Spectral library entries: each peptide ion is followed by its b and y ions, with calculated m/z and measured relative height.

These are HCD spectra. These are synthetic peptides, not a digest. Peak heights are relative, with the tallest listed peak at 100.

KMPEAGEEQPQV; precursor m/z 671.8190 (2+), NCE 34
(118.086, 6.0%) y1
(246.145, 15.0%) y2
(260.143, 11.0%) b2
(343.198, 100.0%) y3
(372.173, 2.0%) b7^2
(436.695, 4.0%) b8^2
(471.256, 2.0%) y4
(486.238, 7.0%) b4
(500.724, 3.0%) b9^2
(549.250, 1.0%) b10^2
(557.275, 7.0%) b5
(743.339, 13.0%) b7
(872.382, 18.0%) b8
(1000.440, 52.0%) b9
(1083.495, 2.0%) y10
(1097.493, 2.0%) b10
(1225.552, 1.0%) b11

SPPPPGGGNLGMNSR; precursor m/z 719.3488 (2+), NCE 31
(185.092, 27.0%) b2
(282.145, 13.0%) b3
(379.198, 2.0%) b4
(530.254, 26.0%) y11^2
(564.256, 4.0%) y5
(578.780, 100.0%) y12^2
(627.306, 72.0%) y13^2
(675.833, 16.0%) y14^2
(677.340, 2.0%) y6
(848.404, 2.0%) y8
(905.426, 3.0%) y9
(962.447, 8.0%) y10
(1059.500, 38.0%) y11
(1156.553, 43.0%) y12
(1253.606, 58.0%) y13

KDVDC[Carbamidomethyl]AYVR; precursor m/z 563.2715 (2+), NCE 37
(175.119, 30.0%) y1
(244.129, 15.0%) b2
(274.187, 6.0%) y2
(343.198, 7.0%) b3
(437.251, 9.0%) y3
(458.225, 5.0%) b4
(508.288, 15.0%) y4
(668.318, 80.0%) y5
(689.292, 3.0%) b6
(783.345, 59.0%) y6
(852.356, 2.0%) b7
(882.414, 60.0%) y7
(997.441, 100.0%) y8

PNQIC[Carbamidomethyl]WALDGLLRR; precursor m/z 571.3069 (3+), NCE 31
(175.119, 12.0%) y1
(212.103, 31.0%) b2
(307.708, 34.0%) y5^2
(340.162, 22.0%) b3
(365.222, 2.0%) y6^2
(421.764, 4.0%) y7^2
(453.246, 5.0%) b4
(457.283, 8.0%) y8^2
(550.322, 22.0%) y9^2
(613.276, 2.0%) b5
(614.410, 25.0%) y5
(630.338, 81.0%) y10^2
(686.880, 58.0%) y11^2
(729.437, 3.0%) y6
(750.909, 72.0%) y12^2
(769.401, 2.0%) b13^2
(807.930, 100.0%) y13^2
(870.393, 2.0%) b7
(1098.504, 2.0%) b9

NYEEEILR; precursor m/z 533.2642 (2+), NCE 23
(175.119, 7.0%) y1
(278.114, 39.0%) b2
(288.203, 7.0%) y2
(401.287, 7.0%) y3
(407.156, 12.0%) b3
(476.243, 19.0%) y7^2
(530.330, 13.0%) y4
(536.199, 3.0%) b4
(659.372, 39.0%) y5
(665.241, 3.0%) b5
(778.325, 2.0%) b6
(788.415, 100.0%) y6
(951.478, 6.0%) y7

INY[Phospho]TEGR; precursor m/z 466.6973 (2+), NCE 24
(175.119, 1.0%) y1
(228.134, 23.0%) b2
(232.140, 12.0%) y2
(361.183, 6.0%) y3
(410.155, 30.0%) y6^2
(462.231, 22.0%) y4
(471.164, 12.0%) b3
(572.212, 2.0%) b4
(701.254, 2.0%) b5
(705.260, 70.0%) y5
(819.303, 100.0%) y6

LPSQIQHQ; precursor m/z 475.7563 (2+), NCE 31
(147.076, 20.0%) y1
(211.144, 11.0%) b2
(284.135, 51.0%) y2
(298.176, 3.0%) b3
(402.722, 3.0%) b7^2
(412.194, 12.0%) y3
(419.214, 100.0%) y7^2
(426.235, 16.0%) b4
(525.278, 17.0%) y4
(653.337, 15.0%) y5
(667.377, 8.0%) b6
(740.369, 82.0%) y6
(804.436, 3.0%) b7
(837.421, 33.0%) y7